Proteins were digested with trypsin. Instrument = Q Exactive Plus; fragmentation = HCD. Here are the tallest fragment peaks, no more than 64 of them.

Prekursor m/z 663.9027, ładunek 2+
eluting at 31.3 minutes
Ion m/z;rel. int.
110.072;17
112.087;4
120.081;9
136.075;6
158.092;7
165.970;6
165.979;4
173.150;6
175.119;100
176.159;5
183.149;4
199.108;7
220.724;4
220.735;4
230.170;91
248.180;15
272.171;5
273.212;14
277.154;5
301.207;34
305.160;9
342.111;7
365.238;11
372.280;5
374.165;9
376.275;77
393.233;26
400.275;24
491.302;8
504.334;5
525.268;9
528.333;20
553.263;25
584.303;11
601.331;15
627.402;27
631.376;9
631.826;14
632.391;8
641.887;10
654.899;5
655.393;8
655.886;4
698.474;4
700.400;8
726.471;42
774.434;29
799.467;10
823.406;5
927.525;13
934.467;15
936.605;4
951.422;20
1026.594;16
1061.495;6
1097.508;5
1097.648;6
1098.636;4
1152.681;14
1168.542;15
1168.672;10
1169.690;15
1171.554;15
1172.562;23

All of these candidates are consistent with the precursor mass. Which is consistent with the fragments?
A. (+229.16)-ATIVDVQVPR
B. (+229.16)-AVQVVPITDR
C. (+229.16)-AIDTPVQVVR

Best fit: B

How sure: 99%
Peak labels: {"112.087": "immonium R-NH3", "158.092": "y1-NH3", "175.119": "y1", "230.170": "tag ion", "273.212": "a1", "301.207": "b1", "372.280": "a2", "374.165": "y3-NH3", "400.275": "b2", "528.333": "b3", "584.303": "y5-NH3", "601.331": "y5", "627.402": "b4", "654.899": "parent-H2O^2", "655.393": "parent-NH3^2", "698.474": "a5", "700.400": "y6", "726.471": "b5", "799.467": "y7", "927.525": "y8", "936.605": "b7", "1026.594": "y9", "1152.681": "b9"}